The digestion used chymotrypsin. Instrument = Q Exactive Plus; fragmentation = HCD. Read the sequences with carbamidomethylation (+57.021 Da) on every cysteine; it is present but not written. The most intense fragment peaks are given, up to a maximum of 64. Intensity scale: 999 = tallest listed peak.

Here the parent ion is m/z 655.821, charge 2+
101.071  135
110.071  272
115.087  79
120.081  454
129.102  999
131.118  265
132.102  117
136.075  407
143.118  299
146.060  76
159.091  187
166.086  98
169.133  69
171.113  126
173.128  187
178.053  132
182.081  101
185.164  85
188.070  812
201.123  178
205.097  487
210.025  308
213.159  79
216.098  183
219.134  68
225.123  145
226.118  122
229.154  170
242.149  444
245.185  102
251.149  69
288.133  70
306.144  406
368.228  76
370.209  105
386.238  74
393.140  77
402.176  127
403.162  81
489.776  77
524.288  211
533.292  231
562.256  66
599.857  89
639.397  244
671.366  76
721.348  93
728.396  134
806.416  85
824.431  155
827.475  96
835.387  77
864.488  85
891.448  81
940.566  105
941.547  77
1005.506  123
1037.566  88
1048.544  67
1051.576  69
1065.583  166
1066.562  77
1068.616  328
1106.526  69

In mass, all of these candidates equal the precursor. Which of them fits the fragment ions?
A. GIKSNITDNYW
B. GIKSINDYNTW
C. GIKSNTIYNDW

B, that is, GIKSINDYNTW.

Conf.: 0.99
Peak assignments: immonium Y (136.075), a(2) (143.118), immonium W (159.091), b(2) (171.113), y(1) (205.097), y(2)-H2O (288.133), y(2) (306.144), b(4)-H2O (368.228), b(4) (386.238), internal NDY (393.140), y(3)-H2O (402.176), y(3)-NH3 (403.162), y(9)-NH3²⁺ (562.256), b(7) (728.396), b(8) (891.448), b(9) (1005.506)
Likely interfering peptide: LQQLRPQNSLL (2+, m/z 655.38): y(1) (132.102), b(2) (242.149), y(2) (245.185), b(3) (370.209), b(5) (639.397), y(7) (827.475), b(9) (1065.583), y(9) (1068.616)